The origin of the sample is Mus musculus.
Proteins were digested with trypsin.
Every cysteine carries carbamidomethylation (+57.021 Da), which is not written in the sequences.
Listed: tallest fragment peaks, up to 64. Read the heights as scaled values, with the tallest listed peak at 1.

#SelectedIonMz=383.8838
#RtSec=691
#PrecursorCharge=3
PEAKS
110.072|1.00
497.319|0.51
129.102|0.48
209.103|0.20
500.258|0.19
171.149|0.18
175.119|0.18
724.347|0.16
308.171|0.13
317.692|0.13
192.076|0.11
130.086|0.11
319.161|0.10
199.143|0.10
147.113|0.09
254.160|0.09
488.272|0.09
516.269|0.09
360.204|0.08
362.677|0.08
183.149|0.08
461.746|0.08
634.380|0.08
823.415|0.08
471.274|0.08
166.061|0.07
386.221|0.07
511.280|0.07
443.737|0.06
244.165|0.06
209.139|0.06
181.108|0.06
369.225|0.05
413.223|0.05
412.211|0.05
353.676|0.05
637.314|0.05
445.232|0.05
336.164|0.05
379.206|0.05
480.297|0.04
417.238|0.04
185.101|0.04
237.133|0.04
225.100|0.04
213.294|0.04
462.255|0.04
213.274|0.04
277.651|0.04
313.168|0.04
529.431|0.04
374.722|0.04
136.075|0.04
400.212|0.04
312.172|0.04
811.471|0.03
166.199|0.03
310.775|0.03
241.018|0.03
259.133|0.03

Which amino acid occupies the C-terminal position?
Lysine [K].

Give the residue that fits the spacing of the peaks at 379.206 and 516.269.
The spacing of 137.063 matches histidine (H), whose residue mass is 137.059.

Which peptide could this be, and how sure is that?
AHVAHHPRPK 99%

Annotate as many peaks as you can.
110.07 immonium H, 497.32 y4, 129.10 y1-H2O, 209.10 b2, 308.17 b3, 317.69 y5(2+), 130.09 y1-NH3, 147.11 y1, 254.16 internal-PR, 488.27 a5, 516.27 b5, 360.20 y9(3+), 634.38 y5, 471.27 y8(2+), 386.22 y6(2+), 244.17 y2, 209.14 internal-HV-CO, 181.11 a2, 413.22 y7-NH3(2+), 445.23 b8-NH3(2+), 379.21 b4, 480.30 y4-NH3, 237.13 internal-HV